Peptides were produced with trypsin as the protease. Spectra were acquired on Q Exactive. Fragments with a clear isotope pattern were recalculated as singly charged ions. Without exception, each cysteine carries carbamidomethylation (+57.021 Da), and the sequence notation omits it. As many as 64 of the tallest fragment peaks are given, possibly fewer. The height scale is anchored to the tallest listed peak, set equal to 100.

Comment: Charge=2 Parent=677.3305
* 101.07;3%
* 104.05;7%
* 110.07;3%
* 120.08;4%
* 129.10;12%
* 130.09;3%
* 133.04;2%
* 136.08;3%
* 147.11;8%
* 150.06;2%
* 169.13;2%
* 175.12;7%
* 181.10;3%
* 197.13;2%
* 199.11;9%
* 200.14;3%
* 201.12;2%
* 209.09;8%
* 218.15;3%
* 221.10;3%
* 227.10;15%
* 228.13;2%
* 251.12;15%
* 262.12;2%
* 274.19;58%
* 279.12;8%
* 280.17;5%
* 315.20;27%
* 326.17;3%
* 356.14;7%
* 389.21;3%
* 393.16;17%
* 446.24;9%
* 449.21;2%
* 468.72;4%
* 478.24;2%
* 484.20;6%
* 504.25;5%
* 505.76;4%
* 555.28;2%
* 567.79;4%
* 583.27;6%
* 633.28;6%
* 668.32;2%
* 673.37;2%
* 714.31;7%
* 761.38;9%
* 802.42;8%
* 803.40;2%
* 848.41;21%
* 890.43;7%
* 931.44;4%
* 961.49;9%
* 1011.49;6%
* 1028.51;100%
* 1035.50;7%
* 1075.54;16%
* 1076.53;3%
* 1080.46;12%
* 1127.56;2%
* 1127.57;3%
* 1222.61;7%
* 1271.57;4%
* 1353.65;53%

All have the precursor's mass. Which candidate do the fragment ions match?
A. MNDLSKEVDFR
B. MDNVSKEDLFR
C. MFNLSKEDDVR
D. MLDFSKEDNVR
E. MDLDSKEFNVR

MFNLSKEDDVR (C). b and y ion matches: 2 for A, 2 for B, 12 for C, 4 for D and 4 for E.

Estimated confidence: 0.90
Identified fragments: 104.05 = M immonium; 120.08 = F immonium; 175.12 = y1; 251.12 = a2; 274.19 = y2; 279.12 = b2; 389.21 = y3; 393.16 = b3; 633.28 = y5; 668.32 = parent-18^2+; 761.38 = y6; 848.41 = y7; 961.49 = y8; 1075.54 = y9; 1080.46 = b9; 1222.61 = y10; 1353.65 = parent